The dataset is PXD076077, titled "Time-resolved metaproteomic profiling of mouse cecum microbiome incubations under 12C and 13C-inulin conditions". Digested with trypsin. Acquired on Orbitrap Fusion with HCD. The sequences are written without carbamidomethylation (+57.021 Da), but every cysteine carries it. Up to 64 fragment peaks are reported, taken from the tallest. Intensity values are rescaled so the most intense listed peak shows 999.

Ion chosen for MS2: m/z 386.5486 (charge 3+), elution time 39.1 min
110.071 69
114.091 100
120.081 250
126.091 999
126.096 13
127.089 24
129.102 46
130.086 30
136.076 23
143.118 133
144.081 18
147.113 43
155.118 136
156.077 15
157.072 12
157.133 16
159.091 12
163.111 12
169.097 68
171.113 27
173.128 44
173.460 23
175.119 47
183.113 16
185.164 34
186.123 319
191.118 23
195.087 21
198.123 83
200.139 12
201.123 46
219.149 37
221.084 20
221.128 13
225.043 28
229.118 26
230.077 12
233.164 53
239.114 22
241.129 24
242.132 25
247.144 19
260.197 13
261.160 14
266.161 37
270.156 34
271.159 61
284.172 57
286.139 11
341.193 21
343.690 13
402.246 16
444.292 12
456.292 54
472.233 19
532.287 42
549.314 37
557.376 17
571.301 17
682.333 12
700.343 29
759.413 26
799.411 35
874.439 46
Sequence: IGLDGGIFTHK - 99%
Modified residues: none
Share of listed intensity explained: 22%
Cleavages seen: 6 of 10
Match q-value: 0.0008
Observed mass: 1156.624 Da
Stretches of unproven order: I1-G2, G5-I7, F8-T9
Annotation: 110.071 is immonium H; 120.081 is immonium F; 129.102 is y1-H2O+; 130.086 is y1-NH3+; 143.118 is a2+; 147.113 is y1+; 171.113 is b2+; 266.161 is y2-H2O+; 284.172 is y2+; 532.287 is y4+; 759.413 is y7+; 874.439 is y8+